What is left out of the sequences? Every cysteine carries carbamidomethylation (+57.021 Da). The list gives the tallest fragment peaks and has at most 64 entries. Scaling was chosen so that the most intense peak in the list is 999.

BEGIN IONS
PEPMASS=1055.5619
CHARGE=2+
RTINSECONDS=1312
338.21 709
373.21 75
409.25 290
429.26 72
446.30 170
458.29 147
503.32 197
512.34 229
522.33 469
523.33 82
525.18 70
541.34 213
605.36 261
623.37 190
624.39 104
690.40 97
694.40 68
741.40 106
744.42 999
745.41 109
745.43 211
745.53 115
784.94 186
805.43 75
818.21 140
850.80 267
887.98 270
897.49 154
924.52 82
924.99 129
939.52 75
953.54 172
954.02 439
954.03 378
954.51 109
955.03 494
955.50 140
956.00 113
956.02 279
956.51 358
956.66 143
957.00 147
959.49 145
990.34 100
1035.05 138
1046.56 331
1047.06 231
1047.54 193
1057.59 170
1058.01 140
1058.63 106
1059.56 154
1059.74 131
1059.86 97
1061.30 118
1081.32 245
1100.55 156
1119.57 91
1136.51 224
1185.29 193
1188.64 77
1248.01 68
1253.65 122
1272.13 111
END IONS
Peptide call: TVHAITATQKTVDGPSGKLW
Probability correct: 99%
Other contenders: -
Modified residues: none
Error: -6.0 ppm
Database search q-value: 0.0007
Protein's organism: Homo sapiens
Stretches of unproven order: T1-V2, T8-K10, T11-D13, G14-S16, K18-L19
Fragment annotation: b(3) 338.21; b(4) 409.25; y(3)-NH3 429.26; y(3) 446.30; y(4) 503.32; b(5) 522.33; b(5) isotope 523.33; b(6)-H2O 605.36; b(6) 623.37; b(7) 694.40; y(7) 744.42; y(7) isotope 745.41; b(19)++ 954.02; y(18)++ 955.50; prec-H2O++ 1046.56; y(10) 1059.56

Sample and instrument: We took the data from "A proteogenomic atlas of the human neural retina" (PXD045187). The sample is from Homo sapiens. Experimental condition: material: neural retina; clinical group: healthy (no visual impairment). Peptides were generated by digestion with chymotrypsin. Data acquired on timsTOF Pro 2. Fragment tolerance: 0.5 m/z.